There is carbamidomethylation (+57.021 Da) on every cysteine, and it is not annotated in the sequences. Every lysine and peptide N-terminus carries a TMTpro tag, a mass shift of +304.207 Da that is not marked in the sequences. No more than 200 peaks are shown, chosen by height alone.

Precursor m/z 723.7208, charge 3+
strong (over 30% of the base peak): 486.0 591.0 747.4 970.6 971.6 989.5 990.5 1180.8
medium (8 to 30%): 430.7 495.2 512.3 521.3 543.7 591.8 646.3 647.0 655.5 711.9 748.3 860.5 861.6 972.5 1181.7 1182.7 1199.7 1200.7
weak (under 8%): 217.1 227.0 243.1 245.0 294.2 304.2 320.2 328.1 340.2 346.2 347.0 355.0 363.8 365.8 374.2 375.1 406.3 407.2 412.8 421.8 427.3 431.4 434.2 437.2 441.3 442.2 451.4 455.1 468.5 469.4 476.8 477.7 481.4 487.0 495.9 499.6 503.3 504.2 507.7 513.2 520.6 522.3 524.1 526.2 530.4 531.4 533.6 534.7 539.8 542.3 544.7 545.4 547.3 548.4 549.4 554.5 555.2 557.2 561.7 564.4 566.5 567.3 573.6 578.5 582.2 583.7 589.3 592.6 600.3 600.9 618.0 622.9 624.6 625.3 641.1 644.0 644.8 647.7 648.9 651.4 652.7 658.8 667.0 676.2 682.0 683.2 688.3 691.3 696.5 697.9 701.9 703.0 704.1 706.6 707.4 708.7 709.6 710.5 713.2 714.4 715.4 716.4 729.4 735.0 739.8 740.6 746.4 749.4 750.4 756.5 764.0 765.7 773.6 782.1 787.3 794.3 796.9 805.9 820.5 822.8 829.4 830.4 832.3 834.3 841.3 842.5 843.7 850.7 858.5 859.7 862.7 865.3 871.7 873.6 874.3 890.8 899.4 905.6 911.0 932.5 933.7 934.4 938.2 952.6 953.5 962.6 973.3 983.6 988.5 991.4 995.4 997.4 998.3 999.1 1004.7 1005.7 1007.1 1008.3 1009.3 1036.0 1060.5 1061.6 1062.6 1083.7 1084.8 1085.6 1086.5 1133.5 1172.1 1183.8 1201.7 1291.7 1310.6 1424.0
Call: ESPEIEPLPFTLAHER
Confidence: 99%
Not ruled out: n/a
Monoisotopic mass: 2168.1438 Da
Precursor error: -1.5 ppm
Share of listed intensity explained: 67%
Backbone bonds with an ion: 12 of 15
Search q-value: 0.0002
From protein: Dual E2 ubiquitin-conjugating enzyme/E3 ubiquitin-protein ligase BIRC6 (BIRC6, Q9NR09)
Protein positions: 2312-2327
Annotated peaks: 591.0 y10^2 | 486.0 y8^2 | 989.5 b6 | 970.6 y8 | 971.6 y8+i | 747.4 b4 | 1180.8 y10 | 990.5 b6+i | 1199.7 b8 | 860.5 b5 | 748.3 b4+i | 430.7 b5^2 | 1200.7 b8+i | 543.7 b7^2 | 512.3 y4 | 711.9 y12^2 | 646.3 y11-H2O^2 | 521.3 b2 | 861.6 b5+i | 495.2 y4-NH3 | 655.5 y11^2 | 625.3 y5 | 441.3 y3 | 820.5 b12-H2O^2 | 1083.7 y9 | 998.3 b15^2 | 522.3 b2+i | 873.6 y7 | 542.3 y9^2 | 304.2 y2 | 1084.8 y9+i | 933.7 b14^2 | 442.2 y3+i | 513.2 y4+i

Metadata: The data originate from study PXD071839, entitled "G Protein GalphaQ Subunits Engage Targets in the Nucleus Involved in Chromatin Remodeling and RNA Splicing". Organism: Homo sapiens. Proteolysis: trypsin. Instrument: Orbitrap Fusion (fragmentation by CID). Fragment m/z values are accurate only to about 0.5.